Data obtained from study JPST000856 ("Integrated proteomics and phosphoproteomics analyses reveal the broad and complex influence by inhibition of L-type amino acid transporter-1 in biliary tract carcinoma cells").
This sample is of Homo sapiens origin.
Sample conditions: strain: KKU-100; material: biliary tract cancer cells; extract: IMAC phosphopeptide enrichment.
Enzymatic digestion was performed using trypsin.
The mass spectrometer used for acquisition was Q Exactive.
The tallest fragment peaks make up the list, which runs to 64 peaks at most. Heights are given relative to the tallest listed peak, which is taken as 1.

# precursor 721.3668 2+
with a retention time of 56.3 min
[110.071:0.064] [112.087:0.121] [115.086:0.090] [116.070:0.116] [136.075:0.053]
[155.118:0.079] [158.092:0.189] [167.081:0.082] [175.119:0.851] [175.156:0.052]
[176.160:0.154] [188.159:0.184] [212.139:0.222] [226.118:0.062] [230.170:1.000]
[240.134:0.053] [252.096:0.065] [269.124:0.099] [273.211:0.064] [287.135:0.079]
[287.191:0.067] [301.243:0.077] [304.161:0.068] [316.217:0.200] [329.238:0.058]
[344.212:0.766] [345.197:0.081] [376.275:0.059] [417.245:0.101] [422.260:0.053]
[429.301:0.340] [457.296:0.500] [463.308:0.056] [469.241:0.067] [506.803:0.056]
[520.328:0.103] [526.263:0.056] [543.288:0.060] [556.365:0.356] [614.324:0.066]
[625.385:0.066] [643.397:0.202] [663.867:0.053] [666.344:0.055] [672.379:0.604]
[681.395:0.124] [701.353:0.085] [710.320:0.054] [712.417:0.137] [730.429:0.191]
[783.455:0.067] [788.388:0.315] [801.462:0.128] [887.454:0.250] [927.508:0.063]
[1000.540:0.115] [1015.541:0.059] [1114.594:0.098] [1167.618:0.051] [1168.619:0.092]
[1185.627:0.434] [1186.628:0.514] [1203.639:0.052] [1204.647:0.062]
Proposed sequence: (tmt)-NIVSSAGS(ph)LER, 99%
Molecular formula: C54[13C]4H102N16[15N]O23P | Theoretical neutral mass: 1440.7177 Da | Error: +1.0 ppm | Explained intensity: 64% | Cleavages seen: 9 of 10 | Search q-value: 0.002 | Species: Homo sapiens
Assigned peaks:
230.170	intact tag
175.119	y1+
344.212	b1+
672.379	p-H3PO4++
457.296	b2+
556.365	b3+
429.301	a2+
788.388	y8-H3PO4+
887.454	y9-H3PO4+
643.397	b4+
316.217	a1+
730.429	b5+
158.092	y1-NH3+
712.417	b5-H2O+
801.462	b6+
112.087	imm(R-NH3)
1000.540	y10-H3PO4+
417.245	y3+
701.353	y7-H3PO4+
287.135	y2-NH3+
304.161	y2+
783.455	b6-H2O+
614.324	y6-H3PO4+
625.385	b4-H2O+
927.508	b8-H3PO4+
543.288	y5-H3PO4+